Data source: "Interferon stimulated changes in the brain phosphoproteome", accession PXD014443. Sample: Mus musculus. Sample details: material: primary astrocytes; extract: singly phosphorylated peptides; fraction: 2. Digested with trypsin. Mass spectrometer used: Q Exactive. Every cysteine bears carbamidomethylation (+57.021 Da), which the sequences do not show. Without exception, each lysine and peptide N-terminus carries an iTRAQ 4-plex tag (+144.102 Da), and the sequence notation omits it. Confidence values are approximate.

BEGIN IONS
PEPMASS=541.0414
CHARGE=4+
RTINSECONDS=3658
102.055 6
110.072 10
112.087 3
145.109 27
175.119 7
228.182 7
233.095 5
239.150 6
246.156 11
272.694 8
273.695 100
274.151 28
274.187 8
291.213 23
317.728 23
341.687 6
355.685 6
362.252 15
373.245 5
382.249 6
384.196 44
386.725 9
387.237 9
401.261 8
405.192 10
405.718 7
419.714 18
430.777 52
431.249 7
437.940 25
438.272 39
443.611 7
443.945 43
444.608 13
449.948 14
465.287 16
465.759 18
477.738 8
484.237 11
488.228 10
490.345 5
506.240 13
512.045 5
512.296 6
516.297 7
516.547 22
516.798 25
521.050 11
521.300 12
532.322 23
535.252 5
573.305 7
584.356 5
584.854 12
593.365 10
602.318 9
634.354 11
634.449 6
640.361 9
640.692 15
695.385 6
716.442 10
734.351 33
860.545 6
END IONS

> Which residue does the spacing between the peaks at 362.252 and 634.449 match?
The observed gap, 272.197, agrees with the residue mass of lysine (K) with an iTRAQ 4-plex tag, 272.197.

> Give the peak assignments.
y1 291.213
y2 362.252
y3 634.449
y3++ 317.728
y4++ 382.249
y5 860.545
y5++ 430.777
b1 274.151
b2 405.192
b3 506.240
b5 734.351
y1-NH3 274.187
y4-H2O++ 373.245
y6-H3PO4++ 465.287
b3-H2O 488.228
b8-H3PO4++ 602.318
a1 246.156
precursor-H3PO4++++ 516.547
imm(E) 102.055
tag ion 145.109
precursor-H3PO4++++ isotope 516.798

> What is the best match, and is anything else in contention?
EMTLDQKS(ph)PEKAK
Confidence: 0.99

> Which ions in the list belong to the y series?
y1, y2, y3, y4 and y5.

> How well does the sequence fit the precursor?
Calculated m/z 541.0410 implies an error of +0.7 ppm.

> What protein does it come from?
Microtubule-associated protein 1A (Map1a, Q9QYR6), residues 1573 to 1585.